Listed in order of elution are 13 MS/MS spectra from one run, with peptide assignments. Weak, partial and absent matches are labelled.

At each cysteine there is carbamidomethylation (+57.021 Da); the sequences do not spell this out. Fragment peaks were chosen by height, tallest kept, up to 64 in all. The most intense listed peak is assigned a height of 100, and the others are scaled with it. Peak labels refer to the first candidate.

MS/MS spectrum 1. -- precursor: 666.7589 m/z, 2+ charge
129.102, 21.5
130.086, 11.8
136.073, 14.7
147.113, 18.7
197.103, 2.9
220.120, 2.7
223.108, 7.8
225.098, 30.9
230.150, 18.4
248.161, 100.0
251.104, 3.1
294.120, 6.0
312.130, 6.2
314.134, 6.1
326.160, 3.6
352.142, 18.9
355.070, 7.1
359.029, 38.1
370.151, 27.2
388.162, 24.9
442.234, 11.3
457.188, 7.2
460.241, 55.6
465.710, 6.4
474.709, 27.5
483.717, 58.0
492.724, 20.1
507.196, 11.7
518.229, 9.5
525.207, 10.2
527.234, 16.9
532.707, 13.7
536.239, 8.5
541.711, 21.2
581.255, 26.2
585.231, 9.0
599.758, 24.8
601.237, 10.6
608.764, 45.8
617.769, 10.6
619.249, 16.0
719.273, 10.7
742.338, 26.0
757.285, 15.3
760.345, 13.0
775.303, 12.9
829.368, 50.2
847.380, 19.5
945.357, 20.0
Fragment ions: 147.113: y1, 248.161: y2, 460.241: y4, 945.357: y9, 541.711: y10(2+), 585.231: y11(2+), 251.104: b2, 388.162: b3, 619.249: b6, 129.102: y1-H2O, 130.086: y1-NH3, 230.150: y2-H2O, 442.234: y4-H2O, 760.345: y8-H3PO4, 847.380: y9-H3PO4, 492.724: y10-H3PO4(2+), 532.707: y10-H2O(2+), 536.239: y11-H3PO4(2+), 370.151: b3-H2O, 457.188: b4-H2O, 601.237: b6-H2O, 775.303: b8-H3PO4, 223.108: a2, 617.769: parent-H3PO4(2+), 197.103: internal SH-CO, 225.098: internal SH, 294.120: internal SHS-H2O, 312.130: internal SHS, 314.134: internal PDT
Candidate: YSHSGSSS[Phospho]PDTK, probability 0.80; else YSHSGSS[Phospho]SPDTK, probability 0.15
Source protein: Serine/arginine repetitive matrix protein 2 (SRRM2, Q9UQ35)
Protein positions: 967-978
Organism: Homo sapiens
Neutral mass: 1331.503 Da

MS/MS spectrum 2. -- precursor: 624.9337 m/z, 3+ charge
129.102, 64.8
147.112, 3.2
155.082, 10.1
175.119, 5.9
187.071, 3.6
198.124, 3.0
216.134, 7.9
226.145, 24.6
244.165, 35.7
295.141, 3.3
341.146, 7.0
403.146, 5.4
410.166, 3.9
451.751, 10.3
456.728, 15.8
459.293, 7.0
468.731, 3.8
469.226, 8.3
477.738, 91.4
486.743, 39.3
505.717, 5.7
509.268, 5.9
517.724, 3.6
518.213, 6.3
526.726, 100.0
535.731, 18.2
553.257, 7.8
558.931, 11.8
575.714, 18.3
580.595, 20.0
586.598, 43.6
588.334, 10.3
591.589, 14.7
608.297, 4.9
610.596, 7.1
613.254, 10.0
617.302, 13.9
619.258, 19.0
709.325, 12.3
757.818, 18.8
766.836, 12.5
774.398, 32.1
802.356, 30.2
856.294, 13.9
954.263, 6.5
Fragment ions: no assignments
Candidate: none found
Neutral mass: 1871.779 Da

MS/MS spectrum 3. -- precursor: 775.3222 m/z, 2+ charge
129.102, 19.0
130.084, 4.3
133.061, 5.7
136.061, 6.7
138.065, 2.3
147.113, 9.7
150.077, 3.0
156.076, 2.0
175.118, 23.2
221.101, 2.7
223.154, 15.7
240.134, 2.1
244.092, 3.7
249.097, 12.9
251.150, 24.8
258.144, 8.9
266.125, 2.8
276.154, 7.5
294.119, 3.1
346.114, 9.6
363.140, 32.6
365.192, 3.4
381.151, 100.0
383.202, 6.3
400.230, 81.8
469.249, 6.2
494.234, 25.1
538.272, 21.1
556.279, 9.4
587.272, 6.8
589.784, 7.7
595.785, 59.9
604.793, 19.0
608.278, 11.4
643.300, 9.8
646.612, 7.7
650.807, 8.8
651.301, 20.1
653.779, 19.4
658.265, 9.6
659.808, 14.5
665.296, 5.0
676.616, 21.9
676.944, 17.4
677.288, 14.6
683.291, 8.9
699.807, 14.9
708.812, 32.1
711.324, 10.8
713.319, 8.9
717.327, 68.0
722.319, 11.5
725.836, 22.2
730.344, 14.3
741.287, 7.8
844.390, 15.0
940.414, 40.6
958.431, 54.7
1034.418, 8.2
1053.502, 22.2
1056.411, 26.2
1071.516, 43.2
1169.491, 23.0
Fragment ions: 175.118: y1, 400.230: y3, 741.287: y6, 1056.411: y9, 1169.491: y10, 653.779: y11(2+), 244.092: b2, 381.151: b3, 494.234: b4, 608.278: b5, 722.319: b6, 383.202: y3-NH3, 469.249: y4-H3PO4, 556.279: y5-H3PO4, 730.344: y7-H3PO4, 844.390: y8-H3PO4, 958.431: y9-H3PO4, 1071.516: y10-H3PO4, 604.793: y11-H3PO4(2+), 363.140: b3-H2O, 223.154: internal HL-CO, 251.150: internal HL, 266.125: internal QH, 365.192: internal HLN
Candidate: DQHLNNSSSS[Phospho]PQR, probability 0.95
Matched intensity: 51%
Source protein: Pericentriolar material 1 protein (PCM1, Q15154)
Protein positions: 422-434
Organism: Homo sapiens
Neutral mass: 1548.630 Da

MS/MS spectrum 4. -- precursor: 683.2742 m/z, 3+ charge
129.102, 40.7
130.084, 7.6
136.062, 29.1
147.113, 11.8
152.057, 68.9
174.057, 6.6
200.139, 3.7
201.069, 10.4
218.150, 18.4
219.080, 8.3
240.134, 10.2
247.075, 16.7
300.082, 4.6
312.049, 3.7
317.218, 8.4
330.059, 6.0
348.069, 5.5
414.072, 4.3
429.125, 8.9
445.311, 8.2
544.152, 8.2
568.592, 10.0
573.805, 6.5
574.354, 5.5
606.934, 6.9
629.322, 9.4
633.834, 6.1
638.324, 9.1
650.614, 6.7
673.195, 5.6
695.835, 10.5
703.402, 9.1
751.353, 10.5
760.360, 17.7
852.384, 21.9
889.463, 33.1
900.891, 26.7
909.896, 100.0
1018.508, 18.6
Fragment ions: 147.113: y1, 218.150: y2, 317.218: y3, 445.311: y4, 574.354: y5, 703.402: y6, 889.463: y8, 1018.508: y9, 573.805: y10(2+), 638.324: y11(2+), 695.835: y12(2+), 760.360: y13(2+), 247.075: b2, 414.072: b3, 129.102: y1-H2O, 130.084: y1-NH3, 200.139: y2-H2O, 629.322: y11-H2O(2+), 751.353: y13-H2O(2+), 852.384: y15-H3PO4(2+), 909.896: y16-H3PO4(2+), 219.080: a2, 650.614: parent-H3PO4(3+)
Candidate: MDS[Phospho]DEDEKEGEEEKVAK, probability 0.99
Matched intensity: 64%
Source protein: Protein IWS1 homolog (IWS1, Q96ST2)
Protein positions: 375-391
Organism: Homo sapiens
Neutral mass: 2046.801 Da

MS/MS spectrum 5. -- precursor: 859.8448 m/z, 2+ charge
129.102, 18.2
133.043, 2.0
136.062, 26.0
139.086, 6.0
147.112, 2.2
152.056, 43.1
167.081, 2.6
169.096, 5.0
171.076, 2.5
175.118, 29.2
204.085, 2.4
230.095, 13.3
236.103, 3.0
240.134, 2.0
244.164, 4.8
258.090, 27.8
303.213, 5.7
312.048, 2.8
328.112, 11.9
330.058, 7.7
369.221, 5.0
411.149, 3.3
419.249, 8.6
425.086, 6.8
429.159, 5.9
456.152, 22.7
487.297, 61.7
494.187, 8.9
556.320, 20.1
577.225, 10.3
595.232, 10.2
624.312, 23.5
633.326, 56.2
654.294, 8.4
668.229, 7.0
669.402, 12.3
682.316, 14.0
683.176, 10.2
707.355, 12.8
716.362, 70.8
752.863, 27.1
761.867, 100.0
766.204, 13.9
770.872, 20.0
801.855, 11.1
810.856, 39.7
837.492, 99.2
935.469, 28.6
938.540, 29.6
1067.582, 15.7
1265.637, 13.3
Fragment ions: 175.118: y1, 303.213: y2, 487.297: y4, 654.294: y5, 935.469: y8, 258.090: b2, 425.086: b3, 683.176: b5, 556.320: y5-H3PO4, 669.402: y6-H3PO4, 837.492: y8-H3PO4, 419.249: y8-H3PO4(2+), 938.540: y9-H3PO4, 1067.582: y10-H3PO4, 682.316: y12-H3PO4(2+), 456.152: b4-H3PO4, 766.204: b6-H2O, 230.095: a2, 810.856: parent-H3PO4(2+), 169.096: internal PA, 133.043: immonium C(cam)
Candidate: PCS[Phospho]EETPAIS[Phospho]PSKR, probability 0.99
Matched intensity: 48%
Source protein: Isoform 2 of Deoxyuridine 5'-triphosphate nucleotidohydrolase, mitochondrial (DUT, P33316-2)
Protein positions: 2-15
Organism: Homo sapiens
Neutral mass: 1717.675 Da

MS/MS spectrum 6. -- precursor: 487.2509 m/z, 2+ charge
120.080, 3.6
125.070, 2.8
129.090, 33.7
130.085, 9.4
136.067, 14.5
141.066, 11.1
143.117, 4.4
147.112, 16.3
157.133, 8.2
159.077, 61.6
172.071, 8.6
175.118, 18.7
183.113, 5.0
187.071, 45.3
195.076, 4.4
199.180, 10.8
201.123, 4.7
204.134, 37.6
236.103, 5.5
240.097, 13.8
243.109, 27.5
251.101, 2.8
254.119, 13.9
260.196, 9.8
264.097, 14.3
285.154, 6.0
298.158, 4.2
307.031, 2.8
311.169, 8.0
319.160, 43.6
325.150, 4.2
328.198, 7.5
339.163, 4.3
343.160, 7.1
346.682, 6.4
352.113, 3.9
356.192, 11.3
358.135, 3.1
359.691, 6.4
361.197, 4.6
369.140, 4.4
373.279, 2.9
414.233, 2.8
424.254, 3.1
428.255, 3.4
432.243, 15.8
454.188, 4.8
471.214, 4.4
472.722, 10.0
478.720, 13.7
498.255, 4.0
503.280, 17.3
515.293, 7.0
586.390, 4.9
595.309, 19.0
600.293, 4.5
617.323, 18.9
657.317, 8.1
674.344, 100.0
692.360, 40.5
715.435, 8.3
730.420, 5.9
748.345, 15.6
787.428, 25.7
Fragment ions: 147.112: y1, 204.134: y2, 787.428: y8, 187.071: b2, 343.160: b4, 130.085: y1-NH3, 325.150: b4-H2O, 159.077: a2
Candidate: ADGVGIEQGK, probability 0.60; else none of these, probability 0.40
Neutral mass: 972.487 Da

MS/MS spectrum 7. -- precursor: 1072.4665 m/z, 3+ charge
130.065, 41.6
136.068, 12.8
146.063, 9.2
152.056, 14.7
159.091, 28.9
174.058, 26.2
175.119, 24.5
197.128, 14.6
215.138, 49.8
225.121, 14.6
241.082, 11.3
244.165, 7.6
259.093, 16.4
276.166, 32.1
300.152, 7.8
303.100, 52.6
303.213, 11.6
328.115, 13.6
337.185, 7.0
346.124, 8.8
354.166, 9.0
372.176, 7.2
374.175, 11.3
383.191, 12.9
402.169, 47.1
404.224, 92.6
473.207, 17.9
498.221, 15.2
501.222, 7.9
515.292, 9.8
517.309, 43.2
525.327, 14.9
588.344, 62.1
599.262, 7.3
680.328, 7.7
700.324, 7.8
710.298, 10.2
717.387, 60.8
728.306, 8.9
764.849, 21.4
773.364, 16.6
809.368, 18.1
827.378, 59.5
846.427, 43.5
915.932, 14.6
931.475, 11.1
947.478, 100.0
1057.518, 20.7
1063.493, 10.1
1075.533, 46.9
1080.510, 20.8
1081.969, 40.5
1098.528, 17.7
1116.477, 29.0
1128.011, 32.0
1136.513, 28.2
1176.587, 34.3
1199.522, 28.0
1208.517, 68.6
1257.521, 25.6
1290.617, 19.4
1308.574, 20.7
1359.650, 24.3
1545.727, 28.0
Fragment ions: 175.119: y1, 276.166: y2, 404.224: y3, 517.309: y4, 588.344: y5, 717.387: y6, 846.427: y7, 947.478: y8, 1075.533: y9, 1176.587: y10, 1290.617: y11, 372.176: b3, 501.222: b4, 1098.528: b10, 1057.518: y9-H2O, 1359.650: y12-H3PO4, 680.328: y12-H3PO4(2+), 1545.727: y13-H3PO4, 773.364: y13-H3PO4(2+), 225.121: b2-H2O, 354.166: b3-H2O, 827.378: b7-H2O, 1080.510: b10-H2O, 215.138: a2, 241.082: internal EE-H2O, 259.093: internal EE, 328.115: internal EES-H2O, 346.124: internal EES, 383.191: internal EPGV, 498.221: internal PGVED, 599.262: internal PGVEDT, 159.091: immonium W
Candidate: EIEESKEPGVEDTEWS[Phospho]NTQTEEAIQTR, probability 0.99
Matched intensity: 58%
Source protein: Serine/threonine-protein kinase VRK1 (VRK1, Q99986)
Protein positions: 361-387
Organism: Homo sapiens
Neutral mass: 3214.378 Da

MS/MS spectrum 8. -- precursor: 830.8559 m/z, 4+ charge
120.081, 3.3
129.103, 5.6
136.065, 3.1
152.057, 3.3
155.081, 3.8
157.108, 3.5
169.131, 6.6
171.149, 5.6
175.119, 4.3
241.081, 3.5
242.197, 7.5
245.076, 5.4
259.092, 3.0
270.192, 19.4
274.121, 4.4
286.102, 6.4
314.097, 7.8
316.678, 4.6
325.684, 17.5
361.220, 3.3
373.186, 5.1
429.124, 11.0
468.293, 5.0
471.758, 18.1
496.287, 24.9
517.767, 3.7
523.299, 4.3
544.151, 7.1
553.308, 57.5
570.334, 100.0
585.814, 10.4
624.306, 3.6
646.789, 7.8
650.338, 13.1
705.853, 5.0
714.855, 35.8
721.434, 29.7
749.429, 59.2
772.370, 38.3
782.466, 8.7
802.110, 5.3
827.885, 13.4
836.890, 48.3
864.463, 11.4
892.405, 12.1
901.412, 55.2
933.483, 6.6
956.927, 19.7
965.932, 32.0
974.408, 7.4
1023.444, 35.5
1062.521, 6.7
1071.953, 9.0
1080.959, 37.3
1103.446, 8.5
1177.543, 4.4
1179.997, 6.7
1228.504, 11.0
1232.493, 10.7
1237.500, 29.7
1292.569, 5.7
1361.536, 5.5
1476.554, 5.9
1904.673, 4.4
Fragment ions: no assignments
Candidate: no reliable match
Neutral mass: 3319.394 Da

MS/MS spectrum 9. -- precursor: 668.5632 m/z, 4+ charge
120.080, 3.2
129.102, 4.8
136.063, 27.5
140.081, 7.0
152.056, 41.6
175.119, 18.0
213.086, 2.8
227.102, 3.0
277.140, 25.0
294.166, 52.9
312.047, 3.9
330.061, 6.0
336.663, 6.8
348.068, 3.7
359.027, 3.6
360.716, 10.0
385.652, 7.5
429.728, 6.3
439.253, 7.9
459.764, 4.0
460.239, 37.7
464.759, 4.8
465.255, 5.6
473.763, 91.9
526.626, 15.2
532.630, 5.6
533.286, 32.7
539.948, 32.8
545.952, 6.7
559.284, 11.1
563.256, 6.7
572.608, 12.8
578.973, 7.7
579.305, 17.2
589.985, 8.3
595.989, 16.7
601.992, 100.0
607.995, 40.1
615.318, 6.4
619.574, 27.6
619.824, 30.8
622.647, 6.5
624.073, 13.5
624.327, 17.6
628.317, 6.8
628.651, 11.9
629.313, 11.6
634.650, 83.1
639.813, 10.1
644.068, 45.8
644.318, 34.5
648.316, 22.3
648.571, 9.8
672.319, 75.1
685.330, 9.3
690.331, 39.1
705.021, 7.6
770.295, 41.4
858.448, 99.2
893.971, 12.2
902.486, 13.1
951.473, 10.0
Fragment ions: no assignments
Candidate: no peptide assigned
Neutral mass: 2670.224 Da

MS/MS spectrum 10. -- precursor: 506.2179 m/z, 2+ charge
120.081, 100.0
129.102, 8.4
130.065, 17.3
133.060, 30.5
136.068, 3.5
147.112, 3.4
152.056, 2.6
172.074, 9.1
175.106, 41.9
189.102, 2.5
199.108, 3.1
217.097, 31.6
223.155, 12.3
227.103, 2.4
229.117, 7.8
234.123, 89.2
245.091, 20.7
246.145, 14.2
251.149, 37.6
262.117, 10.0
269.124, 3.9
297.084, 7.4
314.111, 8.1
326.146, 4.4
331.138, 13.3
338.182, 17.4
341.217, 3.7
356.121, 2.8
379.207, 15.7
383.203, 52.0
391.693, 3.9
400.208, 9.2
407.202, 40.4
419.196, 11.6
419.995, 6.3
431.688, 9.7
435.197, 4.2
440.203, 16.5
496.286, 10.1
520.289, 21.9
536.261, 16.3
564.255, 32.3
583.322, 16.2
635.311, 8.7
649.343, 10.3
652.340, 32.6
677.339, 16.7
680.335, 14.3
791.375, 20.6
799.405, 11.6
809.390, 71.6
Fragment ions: no assignments
Candidate: unknown
Neutral mass: 1010.421 Da

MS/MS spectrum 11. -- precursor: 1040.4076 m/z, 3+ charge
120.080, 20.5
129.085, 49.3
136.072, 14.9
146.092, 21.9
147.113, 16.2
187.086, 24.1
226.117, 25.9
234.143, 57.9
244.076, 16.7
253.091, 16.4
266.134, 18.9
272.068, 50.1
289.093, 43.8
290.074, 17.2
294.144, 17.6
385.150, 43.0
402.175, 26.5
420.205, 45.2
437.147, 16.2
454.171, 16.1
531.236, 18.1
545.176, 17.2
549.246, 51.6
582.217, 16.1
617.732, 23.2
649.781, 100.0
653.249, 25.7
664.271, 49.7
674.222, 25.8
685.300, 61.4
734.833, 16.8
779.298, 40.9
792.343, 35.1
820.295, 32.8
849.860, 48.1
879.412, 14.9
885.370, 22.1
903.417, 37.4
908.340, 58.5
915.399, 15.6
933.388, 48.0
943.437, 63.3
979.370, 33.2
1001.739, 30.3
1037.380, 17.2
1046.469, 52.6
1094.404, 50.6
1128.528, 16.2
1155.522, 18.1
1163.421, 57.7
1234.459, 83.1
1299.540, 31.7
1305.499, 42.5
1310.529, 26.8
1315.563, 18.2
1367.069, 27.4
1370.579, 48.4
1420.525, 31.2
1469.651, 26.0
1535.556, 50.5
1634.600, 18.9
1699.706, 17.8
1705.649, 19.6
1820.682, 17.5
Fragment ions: no assignments
Candidate: no confident match
Neutral mass: 3118.201 Da

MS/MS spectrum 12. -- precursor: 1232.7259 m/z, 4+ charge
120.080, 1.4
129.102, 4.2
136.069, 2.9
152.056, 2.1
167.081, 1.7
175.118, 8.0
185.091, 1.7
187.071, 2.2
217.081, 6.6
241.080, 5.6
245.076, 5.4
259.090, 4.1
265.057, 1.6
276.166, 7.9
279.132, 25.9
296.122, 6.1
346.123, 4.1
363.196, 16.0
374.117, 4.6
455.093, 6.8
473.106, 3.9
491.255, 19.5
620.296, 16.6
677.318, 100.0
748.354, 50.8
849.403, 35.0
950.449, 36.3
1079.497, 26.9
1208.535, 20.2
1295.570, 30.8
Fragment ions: no assignments
Candidate: no confident match
Neutral mass: 4926.874 Da

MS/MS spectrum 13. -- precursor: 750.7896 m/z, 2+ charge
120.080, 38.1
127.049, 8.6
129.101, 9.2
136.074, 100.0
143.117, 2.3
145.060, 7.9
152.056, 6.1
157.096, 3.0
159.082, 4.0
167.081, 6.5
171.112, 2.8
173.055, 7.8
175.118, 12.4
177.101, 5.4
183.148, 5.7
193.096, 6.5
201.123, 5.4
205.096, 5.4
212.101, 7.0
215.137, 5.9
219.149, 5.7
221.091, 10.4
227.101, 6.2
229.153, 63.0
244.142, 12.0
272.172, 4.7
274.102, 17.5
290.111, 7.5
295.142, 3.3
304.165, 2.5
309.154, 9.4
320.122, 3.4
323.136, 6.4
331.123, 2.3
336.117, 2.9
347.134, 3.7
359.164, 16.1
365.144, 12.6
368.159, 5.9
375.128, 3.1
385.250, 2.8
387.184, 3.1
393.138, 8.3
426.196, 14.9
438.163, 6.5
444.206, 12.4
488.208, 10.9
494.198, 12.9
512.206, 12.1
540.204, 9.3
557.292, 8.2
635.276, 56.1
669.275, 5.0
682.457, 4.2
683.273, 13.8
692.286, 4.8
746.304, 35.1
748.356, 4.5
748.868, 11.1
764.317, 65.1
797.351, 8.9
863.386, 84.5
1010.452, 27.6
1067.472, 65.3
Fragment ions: no assignments
Candidate: not identified
Neutral mass: 1499.565 Da

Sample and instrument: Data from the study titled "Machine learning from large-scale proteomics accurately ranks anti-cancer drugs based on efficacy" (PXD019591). This one is from Homo sapiens. Recorded for this sample: material: cancer cell line. The proteins underwent trypsin digestion. Acquired on Q Exactive Plus.